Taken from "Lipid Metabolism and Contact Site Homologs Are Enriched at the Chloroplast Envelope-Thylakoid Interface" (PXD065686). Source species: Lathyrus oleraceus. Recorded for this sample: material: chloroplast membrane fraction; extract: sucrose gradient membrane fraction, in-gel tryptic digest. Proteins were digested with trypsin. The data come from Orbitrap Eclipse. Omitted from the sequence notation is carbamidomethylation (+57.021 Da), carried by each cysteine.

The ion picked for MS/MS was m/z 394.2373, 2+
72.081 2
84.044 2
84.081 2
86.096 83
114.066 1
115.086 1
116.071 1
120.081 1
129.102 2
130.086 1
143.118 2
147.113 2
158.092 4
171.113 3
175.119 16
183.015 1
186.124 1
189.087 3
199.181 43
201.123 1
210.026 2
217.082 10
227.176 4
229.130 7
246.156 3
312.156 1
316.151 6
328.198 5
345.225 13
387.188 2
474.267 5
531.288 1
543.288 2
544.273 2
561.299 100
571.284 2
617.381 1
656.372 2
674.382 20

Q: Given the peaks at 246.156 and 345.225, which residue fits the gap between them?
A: gap=99.069; residue=valine (V); residue mass=99.068

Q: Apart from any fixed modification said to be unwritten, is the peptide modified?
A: Modifications to report: none.

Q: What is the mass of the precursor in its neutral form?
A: Take the m/z, subtract 1.00728, multiply what remains by 2, and you get 786.460 Da.

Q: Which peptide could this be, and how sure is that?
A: IISEVAR (prob. 90%)

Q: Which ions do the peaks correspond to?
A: {"72.081": "imm V", "84.044": "imm E-H2O", "86.096": "imm L/I", "143.118": "int. VA-CO", "158.092": "y1-NH3", "171.113": "int. VA", "175.119": "y1", "189.087": "int. SE-CO", "199.181": "a2", "201.123": "int. IS", "217.082": "int. SE", "227.176": "b2", "229.130": "y2-NH3", "246.156": "y2", "316.151": "int. SEV", "328.198": "y3-NH3", "345.225": "y3", "387.188": "int. SEVA", "474.267": "y4", "543.288": "y5-H2O", "544.273": "y5-NH3", "561.299": "y5", "656.372": "y6-H2O", "674.382": "y6"}